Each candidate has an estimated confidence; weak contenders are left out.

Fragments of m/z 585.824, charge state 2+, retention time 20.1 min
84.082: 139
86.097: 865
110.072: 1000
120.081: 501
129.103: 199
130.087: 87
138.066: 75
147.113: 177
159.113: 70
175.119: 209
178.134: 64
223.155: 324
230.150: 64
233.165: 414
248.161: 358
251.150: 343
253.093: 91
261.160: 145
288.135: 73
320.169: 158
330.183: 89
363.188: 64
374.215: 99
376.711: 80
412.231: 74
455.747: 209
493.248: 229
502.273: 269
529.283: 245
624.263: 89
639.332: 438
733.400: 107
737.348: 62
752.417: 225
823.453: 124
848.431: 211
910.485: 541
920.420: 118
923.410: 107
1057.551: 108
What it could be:
1. IFSALHQAQR (99%)
Chemical formula: C52H83N17O14
Share of listed intensity explained: 65%
Cleavages seen: 8 of 9
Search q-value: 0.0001
Neutral mass: 1169.633 Da
Peak labels: imm(L/I) at 86.097, imm(H) at 110.072, imm(F) at 120.081, y1 at 175.119, a2 at 233.165, b2 at 261.160, y5^2 at 320.169, b3-H2O at 330.183, y3 at 374.215, y6^2 at 376.711, y7^2 at 412.231, y8^2 at 455.747, y4 at 502.273, y9^2 at 529.283, y5 at 639.332, y6 at 752.417, y7 at 823.453, y8 at 910.485, y9 at 1057.551
Probable co-eluting peptide: HLEDELADTK, 2+, precursor 585.79. Ions: y1 at 147.113, y2 at 248.161, b2 at 251.150, y3 at 363.188, b5 at 624.263, b6 at 737.348, y8 at 920.420, b8 at 923.410

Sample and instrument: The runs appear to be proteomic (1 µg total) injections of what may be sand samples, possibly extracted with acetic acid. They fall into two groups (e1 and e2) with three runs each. Protein cleavage by trypsin. The data were collected using HCD fragmentation.